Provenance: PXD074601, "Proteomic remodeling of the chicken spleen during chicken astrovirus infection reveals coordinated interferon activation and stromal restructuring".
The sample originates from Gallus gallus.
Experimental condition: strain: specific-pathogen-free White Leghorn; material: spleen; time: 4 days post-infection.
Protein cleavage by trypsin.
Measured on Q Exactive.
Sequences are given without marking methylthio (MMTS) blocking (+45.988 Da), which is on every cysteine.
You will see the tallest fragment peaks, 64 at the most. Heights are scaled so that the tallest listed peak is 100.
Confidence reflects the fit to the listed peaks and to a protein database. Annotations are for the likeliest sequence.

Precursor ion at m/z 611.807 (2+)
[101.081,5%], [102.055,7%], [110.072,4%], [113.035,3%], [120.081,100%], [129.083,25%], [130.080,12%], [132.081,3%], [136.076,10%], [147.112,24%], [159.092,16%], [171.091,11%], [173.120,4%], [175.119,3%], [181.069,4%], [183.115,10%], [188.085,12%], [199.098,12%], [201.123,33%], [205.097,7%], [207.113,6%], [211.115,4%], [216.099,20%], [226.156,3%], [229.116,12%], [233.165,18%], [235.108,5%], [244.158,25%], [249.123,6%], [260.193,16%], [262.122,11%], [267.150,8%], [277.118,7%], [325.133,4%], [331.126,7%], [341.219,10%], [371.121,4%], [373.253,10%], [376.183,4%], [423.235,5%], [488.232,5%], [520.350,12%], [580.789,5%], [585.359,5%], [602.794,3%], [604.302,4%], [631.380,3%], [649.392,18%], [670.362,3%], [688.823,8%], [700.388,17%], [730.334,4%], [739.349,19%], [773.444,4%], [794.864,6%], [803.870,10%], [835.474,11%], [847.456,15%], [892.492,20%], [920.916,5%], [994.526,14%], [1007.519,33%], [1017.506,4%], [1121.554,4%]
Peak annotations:
ion	m/z
y1 +K	147.11
y2 +L	260.19
y4 +FL	520.35
y5 +E	649.39
y6 +W	835.47
y7 +G	892.49
y8 +D	1007.52
y9 +N	1121.55
b2 +TN	216.10
b3 +D	331.13
y5-H2O	631.38
b4-NH3	371.12
parent-H2O²⁺	602.79
EF-CO internal	249.12
EF internal	277.12
immonium E	102.06
immonium F	120.08
immonium W	159.09
Top hit: TNDGWEFLLK (near certain)
Mods: none
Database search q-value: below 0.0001
Protein: Leucyl-cystinyl aminopeptidase (LNPEP, A0A8V0YL83)
Location: 879-888
Organism: Gallus gallus
Neutral mass: 1221.599 Da